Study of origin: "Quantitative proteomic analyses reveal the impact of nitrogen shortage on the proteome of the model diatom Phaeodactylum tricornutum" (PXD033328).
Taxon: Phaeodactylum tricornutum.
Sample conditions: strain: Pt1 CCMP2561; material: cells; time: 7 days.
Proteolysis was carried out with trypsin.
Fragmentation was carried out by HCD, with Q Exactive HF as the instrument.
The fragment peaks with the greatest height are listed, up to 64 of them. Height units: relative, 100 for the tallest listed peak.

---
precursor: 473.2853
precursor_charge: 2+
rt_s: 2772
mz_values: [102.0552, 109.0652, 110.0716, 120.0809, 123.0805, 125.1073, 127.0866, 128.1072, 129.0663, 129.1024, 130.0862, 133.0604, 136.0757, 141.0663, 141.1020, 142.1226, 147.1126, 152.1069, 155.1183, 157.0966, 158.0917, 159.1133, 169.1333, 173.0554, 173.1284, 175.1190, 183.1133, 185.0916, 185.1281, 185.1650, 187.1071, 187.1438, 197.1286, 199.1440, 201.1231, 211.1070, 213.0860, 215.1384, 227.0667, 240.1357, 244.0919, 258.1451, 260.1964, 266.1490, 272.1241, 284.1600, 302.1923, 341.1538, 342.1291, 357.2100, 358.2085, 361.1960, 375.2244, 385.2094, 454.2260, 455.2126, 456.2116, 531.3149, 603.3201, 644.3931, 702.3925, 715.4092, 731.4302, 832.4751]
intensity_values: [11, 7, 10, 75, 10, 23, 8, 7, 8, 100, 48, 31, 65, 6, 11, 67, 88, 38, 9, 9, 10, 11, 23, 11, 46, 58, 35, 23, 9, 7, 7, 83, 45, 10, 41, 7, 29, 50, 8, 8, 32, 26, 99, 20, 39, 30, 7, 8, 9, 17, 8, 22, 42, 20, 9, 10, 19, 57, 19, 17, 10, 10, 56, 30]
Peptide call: LTSLGVDLK (99%)
Mods: none; Elemental formula: C42H76N10O14; Calculated monoisotopic mass: 944.5542 Da; Explained intensity: 48%; Backbone bonds with an ion: 7 of 8; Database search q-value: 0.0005; Source protein: non-specific serine/threonine protein kinase (chk2, B7FUM9); Protein positions: 339-347; Residues whose order the peaks leave open: G5-V6
Ion assignments: 129.1024 y1-H2O, 130.0862 y1-NH3, 147.1126 y1, 187.1438 a2, 197.1286 b2-H2O, 215.1384 b2, 240.1357 internal SLG-H2O, 258.1451 internal SLG, 260.1964 y2, 272.1241 internal GVD, 284.1600 b3-H2O, 357.2100 y3-H2O, 375.2244 y3, 385.2094 internal LGVD, 531.3149 y5, 644.3931 y6, 731.4302 y7, 832.4751 y8